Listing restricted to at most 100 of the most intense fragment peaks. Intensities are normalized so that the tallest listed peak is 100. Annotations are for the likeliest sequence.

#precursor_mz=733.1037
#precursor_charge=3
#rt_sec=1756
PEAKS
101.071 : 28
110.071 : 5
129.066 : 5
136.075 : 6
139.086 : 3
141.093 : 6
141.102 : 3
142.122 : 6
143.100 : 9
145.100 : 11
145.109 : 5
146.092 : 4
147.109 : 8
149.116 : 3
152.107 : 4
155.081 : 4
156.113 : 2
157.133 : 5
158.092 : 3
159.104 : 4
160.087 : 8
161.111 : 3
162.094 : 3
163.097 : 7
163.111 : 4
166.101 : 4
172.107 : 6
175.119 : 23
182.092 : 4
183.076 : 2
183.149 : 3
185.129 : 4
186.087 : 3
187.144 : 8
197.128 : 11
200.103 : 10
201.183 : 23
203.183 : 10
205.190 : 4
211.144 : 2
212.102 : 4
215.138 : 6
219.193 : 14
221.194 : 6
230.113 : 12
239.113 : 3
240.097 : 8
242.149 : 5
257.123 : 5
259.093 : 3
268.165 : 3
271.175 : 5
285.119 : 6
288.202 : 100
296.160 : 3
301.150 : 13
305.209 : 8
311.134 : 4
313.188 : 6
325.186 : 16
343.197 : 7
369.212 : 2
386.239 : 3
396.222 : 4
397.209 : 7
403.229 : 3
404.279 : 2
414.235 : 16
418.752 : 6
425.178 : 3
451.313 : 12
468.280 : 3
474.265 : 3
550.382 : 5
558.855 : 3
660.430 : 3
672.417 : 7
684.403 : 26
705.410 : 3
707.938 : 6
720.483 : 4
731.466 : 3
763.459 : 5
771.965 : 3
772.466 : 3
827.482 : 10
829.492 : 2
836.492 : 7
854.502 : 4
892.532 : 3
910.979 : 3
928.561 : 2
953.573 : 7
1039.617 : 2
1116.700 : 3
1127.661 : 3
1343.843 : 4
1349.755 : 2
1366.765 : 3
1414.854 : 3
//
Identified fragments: y1 at 175.119 | y2 at 288.202 | y3 at 403.229 | y4 at 474.265 | y6 at 684.403 | y7 at 1116.700 | y7^2 at 558.855 | y10^2 at 672.417 | y11 at 1414.854 | y11^2 at 707.938 | y12^2 at 771.965 | y14^2 at 892.532 | b2 at 215.138 | b3 at 343.197 | b4 at 414.235 | y1-17 at 158.092 | y2-17 at 271.175 | y12-17^2 at 763.459 | y13-17^2 at 827.482 | b2-18 at 197.128 | b3-18 at 325.186 | b4-18 at 396.222 | b4-17 at 397.209 | a2 at 187.144 | a4 at 386.239 | int AG at 129.066 | int AI-28 at 157.133 | int QA-28 at 172.107 | int PL-28 at 183.149 | int AI at 185.129 | int AGG at 186.087 | int QA at 200.103 | int PL at 211.144 | int TQ-18 at 212.102 | int TQ at 230.113 | int IQ at 242.149 | int QQ at 257.123 | int TQA at 301.150 | int QAI at 313.188 | int GGIK[+304.2054] at 660.430 | immonium Q at 101.071 | y12^2 13C at 772.466
Proposed peptide: LTQAIQQAGGIK[+304.2054]PLADIR [confident]
Mods: an iTRAQ 8-plex tag on K12
Chemical formula: C90[13C]7H169N28[15N]O28
Calculated monoisotopic mass: 2196.2897 Da
Precursor mass error: -0.2 ppm
Bonds covered: 12 of 17
Taxon: Microcystis aeruginosa
Precursor neutral mass: 2196.289 Da
Residues the ladder does not order: L1-T2, I5-Q6, G9-I11, P13-L14

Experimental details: Organism of origin: Microcystis aeruginosa. Cells ground in liquid nitrogen, TCA/acetone precipitation, SDT lysis, FASP trypsin digestion, 8-plex iTRAQ labelling, pooled, SCX fractionation into 15 fractions, C18 nanoLC-MS/MS (60 min) on Q Exactive, positive mode, top-10 HCD. Proteolytic enzyme: trypsin. Precursors were fragmented using HCD; instrument: Q Exactive HF.